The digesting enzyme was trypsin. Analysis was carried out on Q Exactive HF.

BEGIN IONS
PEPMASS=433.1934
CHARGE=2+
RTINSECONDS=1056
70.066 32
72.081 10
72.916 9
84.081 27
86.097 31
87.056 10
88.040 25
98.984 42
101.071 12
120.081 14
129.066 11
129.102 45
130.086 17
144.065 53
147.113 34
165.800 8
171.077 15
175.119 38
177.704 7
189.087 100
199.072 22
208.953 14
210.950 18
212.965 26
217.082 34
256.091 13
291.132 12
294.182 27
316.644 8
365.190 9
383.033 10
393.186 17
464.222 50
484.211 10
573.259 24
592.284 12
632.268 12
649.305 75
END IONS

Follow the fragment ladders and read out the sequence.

The precursor, m/z 433.1934 with charge state 2+, has neutral mass 864.372 Da.

Reading the y ions from the C-terminus, with water plus a proton (19.018) as the start:
y1 175.119: +156.101 = R
y? 393.186: +218.067 = a mass that would fit A + M(+15.99), or M + S
y? 464.222: +71.036 = A
y? 592.284: +128.062 = Q
y? 649.305: +57.021 = G
Last y -> MH+ (whole peptide): 216.07 = a mass that would fit D + T, or E + S

Combined: [gap 216.07]GQA[gap 218.067]R. These steps give only the mass of each gap.

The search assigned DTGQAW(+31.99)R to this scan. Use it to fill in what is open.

216.07 = DT (calculated 216.075)
218.067 = W(+31.99) (calculated 218.069)
Peptide mass: 864.373 Da (calculated).

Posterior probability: 0.90
What each peak is:
175.119	y_1
393.186	y_2
464.222	y_3
592.284	y_4
649.305	y_5
217.082	b_2
316.644	y_5-NH3²⁺
199.072	b_2-H2O
256.091	b_3-H2O
88.040	a_1
189.087	a_2
101.071	imm. Q